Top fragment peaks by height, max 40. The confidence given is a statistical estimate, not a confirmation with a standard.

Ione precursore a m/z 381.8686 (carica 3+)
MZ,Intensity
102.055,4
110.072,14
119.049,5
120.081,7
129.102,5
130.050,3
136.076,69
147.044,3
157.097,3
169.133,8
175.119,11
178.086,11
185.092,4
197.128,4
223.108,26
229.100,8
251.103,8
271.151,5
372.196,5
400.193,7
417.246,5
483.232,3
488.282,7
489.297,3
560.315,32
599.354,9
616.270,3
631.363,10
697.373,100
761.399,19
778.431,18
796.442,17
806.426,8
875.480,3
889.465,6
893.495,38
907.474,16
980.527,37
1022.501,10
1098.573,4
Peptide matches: {"YSPVHGSQLR": 0.99}
Chemical formula: C50H78N16O15; Mass error: +0.6 ppm; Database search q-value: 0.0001; Protein: Ankyrin repeat and LEM domain-containing protein 2 (ANKLE2, Q86XL3); Organism: Homo sapiens; Neutral mass: 1142.584 Da
Peak labels: {"175.119": "y1", "560.315": "y5", "697.373": "y6", "796.442": "y7", "893.495": "y8", "980.527": "y9", "251.103": "b2", "778.431": "y7-18", "875.480": "y8-18", "223.108": "a2", "157.097": "int. SP-28", "169.133": "int. PV-28", "185.092": "int. SP", "197.128": "int. PV", "110.072": "Imm-H", "136.076": "Imm-Y"}

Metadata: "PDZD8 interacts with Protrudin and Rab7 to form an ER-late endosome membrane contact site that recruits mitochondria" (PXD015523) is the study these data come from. Species of origin: Homo sapiens. Sample conditions: strain: HCT116; material: cells; treatment: DSP crosslinking; extract: immunoprecipitation, on-bead tryptic digest. Proteins were subjected to digestion with trypsin. The instrument used was Q Exactive Plus. These are deconvoluted peaks, so an ion of higher charge, the precursor included, can appear at its 1+ m/z.